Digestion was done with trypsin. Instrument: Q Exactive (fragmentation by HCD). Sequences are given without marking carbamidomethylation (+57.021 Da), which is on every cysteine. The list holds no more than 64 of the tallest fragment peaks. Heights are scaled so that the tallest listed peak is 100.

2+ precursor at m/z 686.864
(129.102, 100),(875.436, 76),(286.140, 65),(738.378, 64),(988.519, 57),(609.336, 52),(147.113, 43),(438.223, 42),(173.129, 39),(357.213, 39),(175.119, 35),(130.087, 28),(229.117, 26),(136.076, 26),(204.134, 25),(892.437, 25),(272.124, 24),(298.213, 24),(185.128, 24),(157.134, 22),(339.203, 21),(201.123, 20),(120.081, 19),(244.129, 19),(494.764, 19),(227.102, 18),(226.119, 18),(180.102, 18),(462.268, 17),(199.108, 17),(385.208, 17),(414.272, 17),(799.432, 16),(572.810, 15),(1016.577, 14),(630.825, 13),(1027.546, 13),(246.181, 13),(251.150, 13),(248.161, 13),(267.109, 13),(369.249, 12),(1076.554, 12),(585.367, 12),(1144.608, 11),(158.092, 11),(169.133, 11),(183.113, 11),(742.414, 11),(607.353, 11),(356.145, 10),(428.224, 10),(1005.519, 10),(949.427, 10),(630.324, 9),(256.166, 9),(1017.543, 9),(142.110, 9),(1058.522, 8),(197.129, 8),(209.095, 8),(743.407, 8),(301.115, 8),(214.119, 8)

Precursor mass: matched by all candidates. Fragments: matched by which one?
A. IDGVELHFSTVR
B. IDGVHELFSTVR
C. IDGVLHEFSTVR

IDGVLHEFSTVR, option C.

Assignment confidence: 99%
Fragment assignments:
| m/z | ion |
|---|---|
| 120.081 | imm F |
| 158.092 | y1-17 |
| 175.119 | y1 |
| 201.123 | a2 |
| 229.117 | b2 |
| 272.124 | internal DGV |
| 286.140 | b3 |
| 357.213 | a4 |
| 385.208 | b4 |
| 438.223 | y7(2+) |
| 462.268 | y4 |
| 494.764 | y8(2+) |
| 572.810 | y10(2+) |
| 609.336 | y5 |
| 630.324 | y11(2+) |
| 630.825 | y11(2+) isotope |
| 738.378 | y6 |
| 875.436 | y7 |
| 988.519 | y8 |
| 1144.608 | y10 |